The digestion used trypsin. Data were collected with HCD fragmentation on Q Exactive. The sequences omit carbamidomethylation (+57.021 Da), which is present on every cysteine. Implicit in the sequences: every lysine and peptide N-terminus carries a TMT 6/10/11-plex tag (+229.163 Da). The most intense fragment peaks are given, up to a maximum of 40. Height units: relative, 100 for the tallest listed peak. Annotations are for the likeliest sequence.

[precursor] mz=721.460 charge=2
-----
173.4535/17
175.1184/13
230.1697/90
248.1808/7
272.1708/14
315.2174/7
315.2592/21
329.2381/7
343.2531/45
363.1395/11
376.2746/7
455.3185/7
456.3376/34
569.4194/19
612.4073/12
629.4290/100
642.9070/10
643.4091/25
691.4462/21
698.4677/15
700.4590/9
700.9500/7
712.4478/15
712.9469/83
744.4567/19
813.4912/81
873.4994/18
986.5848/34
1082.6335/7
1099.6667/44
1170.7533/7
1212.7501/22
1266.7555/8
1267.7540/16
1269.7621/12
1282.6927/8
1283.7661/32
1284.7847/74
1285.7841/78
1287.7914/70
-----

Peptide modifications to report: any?
None to report.

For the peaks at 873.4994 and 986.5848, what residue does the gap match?
The observed gap, 113.0854, agrees with the residue mass of leucine or isoleucine (L/I), 113.0841.

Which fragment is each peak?
y1 = 175.1184 | whole tag = 230.1697 | y2 = 272.1708 | a1 = 315.2592 | b1 = 343.2531 | int KP = 455.3185 | b2 = 456.3376 | b3 = 569.4194 | y3-NH3 = 612.4073 | y3 = 629.4290 | b4 = 698.4677 | p-H2O²⁺ = 712.4478 | p-NH3²⁺ = 712.9469 | y4 = 744.4567 | b5 = 813.4912 | y5 = 873.4994 | y6 = 986.5848 | y7-NH3 = 1082.6335 | y7 = 1099.6667 | b6 = 1170.7533

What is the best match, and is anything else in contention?
LLIEDKPR
Estimated probability: 99%

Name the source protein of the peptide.
Small ribosomal subunit protein uS3c (rps3, P56798), residues 83 to 90.